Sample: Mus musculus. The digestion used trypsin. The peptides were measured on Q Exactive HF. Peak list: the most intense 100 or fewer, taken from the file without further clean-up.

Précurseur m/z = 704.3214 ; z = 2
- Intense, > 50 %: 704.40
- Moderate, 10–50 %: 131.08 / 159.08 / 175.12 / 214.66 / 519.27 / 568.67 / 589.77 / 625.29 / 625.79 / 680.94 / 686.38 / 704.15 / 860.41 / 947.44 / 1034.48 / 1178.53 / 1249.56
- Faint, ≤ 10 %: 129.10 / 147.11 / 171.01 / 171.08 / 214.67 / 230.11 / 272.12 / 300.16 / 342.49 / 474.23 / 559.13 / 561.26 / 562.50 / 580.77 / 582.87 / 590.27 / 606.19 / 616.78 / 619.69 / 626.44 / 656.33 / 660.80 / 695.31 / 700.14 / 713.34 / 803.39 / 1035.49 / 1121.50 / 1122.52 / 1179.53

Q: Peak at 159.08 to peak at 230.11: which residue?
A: The distance between the peaks is 71.03, which fits the residue mass of alanine (A), 71.04.

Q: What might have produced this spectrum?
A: SAAGSSSGFHSWAR
Conf.: 99%
Not ruled out: -

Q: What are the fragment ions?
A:
131.08 → a2
159.08 → b2
175.12 → y1
230.11 → b3
474.23 → y8++
519.27 → y4
561.26 → y10++
580.77 → y11-H2O++
589.77 → y11++
590.27 → y11++ iso1
625.29 → y12++
625.79 → y12++ iso1
656.33 → y5
660.80 → y13++
695.31 → parent-H2O++
803.39 → y6
860.41 → y7
947.44 → y8
1034.48 → y9
1035.49 → y9 iso1
1121.50 → y10
1178.53 → y11
1179.53 → y11 iso1
1249.56 → y12

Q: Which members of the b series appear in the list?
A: b2 and b3.

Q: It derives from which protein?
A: Neurofilament heavy polypeptide (Nefh, P19246), residues 39 to 52.